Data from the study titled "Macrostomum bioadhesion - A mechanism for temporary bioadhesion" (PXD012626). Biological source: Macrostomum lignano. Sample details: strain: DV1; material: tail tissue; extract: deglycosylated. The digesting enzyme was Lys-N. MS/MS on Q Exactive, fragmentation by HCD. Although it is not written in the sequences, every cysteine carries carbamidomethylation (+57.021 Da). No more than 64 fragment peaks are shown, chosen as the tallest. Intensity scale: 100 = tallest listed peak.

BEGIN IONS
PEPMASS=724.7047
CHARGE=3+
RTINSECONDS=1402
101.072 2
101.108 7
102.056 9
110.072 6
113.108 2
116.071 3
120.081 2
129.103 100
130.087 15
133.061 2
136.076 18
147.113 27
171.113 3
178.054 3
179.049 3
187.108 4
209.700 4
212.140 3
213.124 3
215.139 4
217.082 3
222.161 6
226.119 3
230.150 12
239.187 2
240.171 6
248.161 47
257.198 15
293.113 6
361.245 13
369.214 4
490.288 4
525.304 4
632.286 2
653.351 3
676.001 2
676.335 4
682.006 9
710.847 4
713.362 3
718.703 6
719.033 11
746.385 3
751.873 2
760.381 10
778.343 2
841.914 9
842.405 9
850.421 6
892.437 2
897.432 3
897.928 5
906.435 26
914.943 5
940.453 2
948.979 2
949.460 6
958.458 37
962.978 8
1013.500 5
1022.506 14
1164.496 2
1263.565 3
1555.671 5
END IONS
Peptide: KKSETCGGVRSTEVYEITK
Estimated confidence: 99%
Runners-up: -
Chemical formula: C91H154N26O33S | Error: +1.4 ppm | Cleavages seen: 10 of 18
Annotation:
* 101.108 = a(1)
* 102.056 = imm(E)
* 116.071 = y(2)-NH3(2+)
* 129.103 = b(2)(2+)
* 130.087 = y(1)-NH3
* 136.076 = imm(Y)
* 147.113 = y(1)
* 215.139 = int(IT)
* 217.082 = int(SE)
* 230.150 = y(2)-H2O
* 239.187 = b(2)-H2O
* 240.171 = b(2)-NH3
* 248.161 = y(2)
* 257.198 = b(2)
* 293.113 = int(YE)
* 361.245 = y(3)
* 490.288 = y(4)
* 653.351 = y(5)
* 682.006 = y(18)(3+)
* 710.847 = b(13)(2+)
* 718.703 = prec-H2O(3+)
* 719.033 = prec-NH3(3+)
* 751.873 = b(14)-NH3(2+)
* 760.381 = b(14)(2+)
* 841.914 = b(15)(2+)
* 850.421 = y(15)(2+)
* 897.432 = b(16)-H2O(2+)
* 897.928 = b(16)-NH3(2+)
* 906.435 = b(16)(2+)
* 914.943 = y(16)(2+)
* 949.460 = y(17)-H2O(2+)
* 958.458 = y(17)(2+)
* 962.978 = b(17)(2+)
* 1013.500 = b(18)(2+)
* 1022.506 = y(18)(2+)